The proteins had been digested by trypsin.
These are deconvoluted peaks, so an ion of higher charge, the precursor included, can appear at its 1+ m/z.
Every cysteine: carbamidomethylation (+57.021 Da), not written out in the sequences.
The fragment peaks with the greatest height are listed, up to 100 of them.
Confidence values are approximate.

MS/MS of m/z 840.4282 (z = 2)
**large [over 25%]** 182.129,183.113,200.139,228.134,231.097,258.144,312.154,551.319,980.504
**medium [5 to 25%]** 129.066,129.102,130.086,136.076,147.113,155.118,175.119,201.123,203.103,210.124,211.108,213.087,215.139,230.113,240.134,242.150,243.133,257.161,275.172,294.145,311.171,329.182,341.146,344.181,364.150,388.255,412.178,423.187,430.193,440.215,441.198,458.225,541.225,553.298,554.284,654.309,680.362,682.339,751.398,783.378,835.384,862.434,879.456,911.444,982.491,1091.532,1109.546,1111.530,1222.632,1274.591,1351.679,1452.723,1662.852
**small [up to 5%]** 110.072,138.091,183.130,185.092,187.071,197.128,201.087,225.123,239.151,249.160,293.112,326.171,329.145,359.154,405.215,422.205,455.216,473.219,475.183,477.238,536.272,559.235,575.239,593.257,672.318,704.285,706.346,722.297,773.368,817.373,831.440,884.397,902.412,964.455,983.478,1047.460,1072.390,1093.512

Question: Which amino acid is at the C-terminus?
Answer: Residue: lysine (K).

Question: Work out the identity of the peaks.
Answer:
129.102: y1-H2O
130.086: y1-NH3
136.076: immonium Y
147.113: y1
183.113: VT-H2O internal
200.139: a2
201.087: AE internal
201.123: VT internal
203.103: TE-CO internal
210.124: b2-H2O
211.108: b2-NH3
213.087: TE-H2O internal
215.139: EL-CO internal
225.123: EL-H2O internal
228.134: b2
230.113: TQ internal
231.097: TE internal
242.150: LQ internal
243.133: EL internal
257.161: y2-H2O
258.144: y2-NH3
275.172: y2
293.112: EY internal
311.171: b3-H2O
312.154: b3-NH3
326.171: TEL-H2O internal
329.145: QAE internal
329.182: b3
341.146: ETQ-H2O internal
344.181: TEL internal
359.154: ETQ internal
364.150: AEY internal
388.255: y3
405.215: YLQ internal
430.193: ETQA internal
440.215: b4-H2O
441.198: b4-NH3
458.225: b4
477.238: AEYL internal
551.319: y4
553.298: b5-H2O
554.284: b5-NH3
680.362: y5
682.339: b6-H2O
751.398: y6
862.434: y7-NH3
879.456: y7
911.444: b8-H2O
980.504: y8
982.491: b9-H2O
1091.532: y9-H2O
1109.546: y9
1111.530: b10-H2O
1222.632: y10
1274.591: b11-H2O
1351.679: y11
1452.723: y12

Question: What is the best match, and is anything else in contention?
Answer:
1. QVTELETQAEYLQK (near certain)

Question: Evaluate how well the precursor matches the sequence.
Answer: That is an error of +0.3 ppm, since the calculated m/z is 840.4280.